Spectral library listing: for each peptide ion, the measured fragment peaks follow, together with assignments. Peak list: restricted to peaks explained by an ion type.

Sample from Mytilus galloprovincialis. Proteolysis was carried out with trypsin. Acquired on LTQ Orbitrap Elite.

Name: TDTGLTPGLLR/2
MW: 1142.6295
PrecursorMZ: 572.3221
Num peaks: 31
155.082 102 internal PG
159.076 68 internal TG
175.119 203 y1
189.087 232 a2
199.071 45 b2-H2O
215.139 44 internal LT
217.082 351 b2
254.148 39 internal TGL-H2O
256.129 36 internal TPG
268.166 159 internal PGL
271.176 105 y2-NH3
272.160 72 internal TGL
288.202 70 y2
318.129 73 b3
357.139 90 b4-H2O
369.212 61 internal GLTP
375.149 50 b4
381.248 61 internal PGLL
384.260 52 y3-NH3
401.285 42 y3
458.310 133 y4
538.334 274 y5-NH3
555.361 999 y5
638.394 44 y6-H2O
639.379 59 y6-NH3
656.408 611 y6
769.493 272 y7
808.502 59 y8-H2O
826.513 469 y8
927.559 414 y9
1042.593 50 y10
Certainty: almost certain